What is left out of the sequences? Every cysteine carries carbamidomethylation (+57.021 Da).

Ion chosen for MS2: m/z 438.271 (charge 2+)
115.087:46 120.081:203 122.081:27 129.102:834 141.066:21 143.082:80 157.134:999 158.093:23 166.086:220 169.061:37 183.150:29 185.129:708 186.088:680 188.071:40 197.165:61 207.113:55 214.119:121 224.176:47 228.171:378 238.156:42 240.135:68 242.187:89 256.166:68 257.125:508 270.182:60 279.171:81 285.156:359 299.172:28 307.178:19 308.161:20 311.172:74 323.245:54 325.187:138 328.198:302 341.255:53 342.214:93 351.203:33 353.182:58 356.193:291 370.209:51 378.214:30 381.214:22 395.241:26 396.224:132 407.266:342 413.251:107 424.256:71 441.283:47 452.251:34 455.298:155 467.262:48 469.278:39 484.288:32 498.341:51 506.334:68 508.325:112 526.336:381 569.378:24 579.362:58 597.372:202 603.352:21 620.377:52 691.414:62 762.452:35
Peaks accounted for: 166.086 y1 | 279.171 y2 | 407.266 y3 | 506.334 y4 | 620.377 y5 | 691.414 y6 | 762.452 y7 | 185.129 b2 | 256.166 b3 | 370.209 b4 | 469.278 b5 | 597.372 b6 | 603.352 y5-NH3 | 238.156 b3-H2O | 353.182 b4-NH3 | 452.251 b5-NH3 | 579.362 b6-H2O | 157.134 a2 | 228.171 a3 | 342.214 a4 | 441.283 a5 | 569.378 a6 | 115.087 internal-AA-CO | 143.082 internal-AA | 158.093 internal-AN-CO | 186.088 internal-AN | 214.119 internal-NV | 242.187 internal-KI | 257.125 internal-AAN | 285.156 internal-ANV | 341.255 internal-VKI | 356.193 internal-AANV | 413.251 internal-ANVK | 455.298 internal-NVKI | 120.081 imm. F
Top candidate: LAANVKIF
Posterior probability: 0.99
Close rivals: -
Modifications: none
Observed mass: 874.527 Da
Residues whose order the peaks leave open: none

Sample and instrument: Sample: Caenorhabditis elegans. The sample: strain: syp-4::ha(ie29); gfp::cosa-1(meIs8); genotype: HA-tagged SYP-4, GFP-tagged COSA-1; material: meiotic nuclei from germline; time: young adult (48 hours after L1); medium: peptone-enriched nematode growth medium with E. coli OP50; treatment: bait: anti-HA antibody (SYP-4::HA); extract: anti-HA immunoprecipitation, in-gel digestion. Cleavage enzyme: chymotrypsin.